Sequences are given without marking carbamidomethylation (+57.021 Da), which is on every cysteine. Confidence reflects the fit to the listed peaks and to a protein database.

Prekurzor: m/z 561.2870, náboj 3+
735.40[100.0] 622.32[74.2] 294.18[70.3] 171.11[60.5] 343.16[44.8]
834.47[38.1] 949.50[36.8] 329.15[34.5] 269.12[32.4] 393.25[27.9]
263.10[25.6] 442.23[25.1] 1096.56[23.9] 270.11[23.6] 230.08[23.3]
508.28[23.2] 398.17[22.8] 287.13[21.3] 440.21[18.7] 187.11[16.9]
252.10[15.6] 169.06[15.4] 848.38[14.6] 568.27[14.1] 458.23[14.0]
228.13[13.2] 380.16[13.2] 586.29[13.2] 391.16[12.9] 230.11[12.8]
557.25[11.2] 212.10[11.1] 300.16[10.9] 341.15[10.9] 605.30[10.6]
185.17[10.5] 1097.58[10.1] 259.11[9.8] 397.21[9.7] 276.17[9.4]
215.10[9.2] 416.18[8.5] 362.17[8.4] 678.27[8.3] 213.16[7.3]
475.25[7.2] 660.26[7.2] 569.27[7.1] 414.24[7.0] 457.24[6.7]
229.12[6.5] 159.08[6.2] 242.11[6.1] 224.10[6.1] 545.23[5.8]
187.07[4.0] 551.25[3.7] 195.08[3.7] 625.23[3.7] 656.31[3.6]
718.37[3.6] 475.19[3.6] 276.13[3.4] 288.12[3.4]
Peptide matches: {"AVEGTQFDVLNDVFK": 0.99}
PTMs: none
Molecular formula: C76H116N18O25
Calculated mass: 1680.8359 Da
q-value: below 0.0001
Organism: Pseudomonas aeruginosa
Observed mass: 1680.839 Da
Ions assigned:
735.40[100.0](y6) 622.32[74.2](y5) 294.18[70.3](y2) 171.11[60.5](b2) 343.16[44.8](int. LND)
834.47[38.1](y7) 949.50[36.8](y8) 329.15[34.5](int. NDV) 269.12[32.4](int. GTQ-H2O) 393.25[27.9](y3)
263.10[25.6](int. FD) 442.23[25.1](int. DVLN) 1096.56[23.9](y9) 270.11[23.6](int. EGT-H2O) 230.08[23.3](int. ND)
508.28[23.2](y4) 398.17[22.8](?) 287.13[21.3](int. GTQ) 440.21[18.7](b5-H2O) 187.11[16.9](int. DV-CO)
252.10[15.6](?) 169.06[15.4](int. EG-H2O) 848.38[14.6](b8) 568.27[14.1](b6-H2O) 458.23[14.0](b5)
228.13[13.2](int. LN) 380.16[13.2](?) 586.29[13.2](b6) 391.16[12.9](int. QFD) 230.11[12.8](int. TQ)
557.25[11.2](?) 212.10[11.1](int. TQ-H2O) 300.16[10.9](b3) 341.15[10.9](?) 605.30[10.6](y5-NH3)
185.17[10.5](int. VL-CO) 1097.58[10.1](?) 259.11[9.8](?) 397.21[9.7](?) 276.17[9.4](y2-H2O)
215.10[9.2](int. DV) 416.18[8.5](int. EGTQ) 362.17[8.4](int. FDV) 678.27[8.3](?) 213.16[7.3](int. VL)
475.25[7.2](y8²⁺) 660.26[7.2](?) 569.27[7.1](?) 414.24[7.0](?) 457.24[6.7](?)
229.12[6.5](int. VE) 159.08[6.2](int. GT) 242.11[6.1](?) 224.10[6.1](?) 545.23[5.8](?)
187.07[4.0](int. EG) 551.25[3.7](?) 195.08[3.7](?) 625.23[3.7](?) 656.31[3.6](?)
718.37[3.6](y6-NH3) 475.19[3.6](?) 276.13[3.4](int. QF) 288.12[3.4](int. EGT)

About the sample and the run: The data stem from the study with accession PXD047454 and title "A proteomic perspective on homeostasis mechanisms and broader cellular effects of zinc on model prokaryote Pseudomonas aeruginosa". The sample comes from Pseudomonas aeruginosa PAO1. Sample conditions: material: cells; medium: M9 minimal medium; time: 16 h (mid-log phase). enzyme=trypsin. Mass spectrometer: Q Exactive.